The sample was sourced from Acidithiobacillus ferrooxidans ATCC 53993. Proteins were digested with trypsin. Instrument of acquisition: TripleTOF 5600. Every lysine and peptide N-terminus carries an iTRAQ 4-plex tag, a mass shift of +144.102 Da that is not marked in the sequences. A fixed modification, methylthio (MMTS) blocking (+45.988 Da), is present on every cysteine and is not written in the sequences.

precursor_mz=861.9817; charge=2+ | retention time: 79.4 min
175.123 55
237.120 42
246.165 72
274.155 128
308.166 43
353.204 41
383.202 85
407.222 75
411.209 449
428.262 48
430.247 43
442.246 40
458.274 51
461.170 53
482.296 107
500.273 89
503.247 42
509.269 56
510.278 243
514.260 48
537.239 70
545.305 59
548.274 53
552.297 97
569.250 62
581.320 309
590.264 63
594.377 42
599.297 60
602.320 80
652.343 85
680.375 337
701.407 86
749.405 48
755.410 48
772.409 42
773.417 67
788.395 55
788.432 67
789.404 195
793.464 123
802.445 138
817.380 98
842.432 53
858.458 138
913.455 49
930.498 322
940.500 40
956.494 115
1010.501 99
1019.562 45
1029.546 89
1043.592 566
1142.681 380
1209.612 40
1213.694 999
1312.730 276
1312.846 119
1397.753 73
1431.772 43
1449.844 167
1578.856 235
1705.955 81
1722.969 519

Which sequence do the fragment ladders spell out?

Converting the precursor at m/z 861.9817 (2+) to neutral mass gives 1721.949 Da.

y ladder from the C-terminus, baseline water + proton = 19.018:
y? 503.247: +484.229 = a gap, not read here
y? 602.320: +99.073 = V
y? 701.407: +99.087 = V
y? 802.445: +101.038 = T
y? 930.498: +128.053 = Q
y? 1043.592: +113.094 = L/I
y? 1213.694: +170.102 = possibly A + V, or G + L/I
Last y -> MH+ (whole peptide): 509.26 = a gap, not read here

Start at 1.007 (a proton) and follow the b series from the N-terminus:
b1 274.155: +273.148 = E with the terminal +144.10
b2 411.209: +137.054 = H
b3 510.278: +99.069 = V
b4 581.320: +71.042 = A
b5 680.375: +99.055 = V
b6 793.464: +113.089 = L/I

So far the sequence reads EHVAVLQTVV[gap 484.229], with masses in place of the unread parts. L is written for L/I.

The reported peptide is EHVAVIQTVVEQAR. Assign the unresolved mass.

- EQAR: calculated 484.239, observed 484.229
Peptide mass: 1721.955 Da (calculated).

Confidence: 99%
Fragment matches: 274.155: b1, 411.209: b2, 503.247: y4, 510.278: b3, 581.320: b4, 602.320: y5, 680.375: b5, 701.407: y6, 793.464: b6, 802.445: y7, 930.498: y8, 1043.592: y9, 1213.694: y11, 1449.844: y13, 1722.969: p